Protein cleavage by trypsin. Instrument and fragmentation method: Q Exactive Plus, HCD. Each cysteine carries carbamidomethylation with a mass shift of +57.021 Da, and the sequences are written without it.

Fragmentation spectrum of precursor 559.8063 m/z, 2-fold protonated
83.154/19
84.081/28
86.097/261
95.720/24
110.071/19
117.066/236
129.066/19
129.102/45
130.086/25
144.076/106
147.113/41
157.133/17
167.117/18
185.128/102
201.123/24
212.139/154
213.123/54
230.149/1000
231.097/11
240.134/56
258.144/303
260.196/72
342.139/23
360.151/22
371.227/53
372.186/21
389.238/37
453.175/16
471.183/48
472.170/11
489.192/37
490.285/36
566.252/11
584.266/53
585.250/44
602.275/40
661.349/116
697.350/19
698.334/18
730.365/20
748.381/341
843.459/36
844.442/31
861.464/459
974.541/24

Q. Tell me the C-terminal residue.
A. Lysine, written K.

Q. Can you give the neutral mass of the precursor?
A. 1117.598 Da, obtained as 2 × (m/z − 1.00728).

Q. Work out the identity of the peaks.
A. 84.081 (immonium K-NH3); 86.097 (immonium L/I); 129.102 (y1-H2O); 130.086 (y1-NH3); 147.113 (y1); 230.149 (a2); 231.097 (int(TQ[Deamidated])); 240.134 (b2-H2O); 258.144 (b2); 260.196 (y2); 371.227 (y3-H2O); 372.186 (int(EKN)); 389.238 (y3); 490.285 (y4); 730.365 (b6); 843.459 (y7-H2O); 844.442 (y7-NH3); 861.464 (y7)

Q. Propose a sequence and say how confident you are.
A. EKEKNTQ[Deamidated]LK
Reliability: 0.99

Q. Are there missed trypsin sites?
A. 2: after K2 and K4.

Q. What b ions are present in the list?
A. b2 and b6.

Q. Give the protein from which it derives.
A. Homer protein homolog 2 (Homer2, Q9QWW1), residues 242 to 250.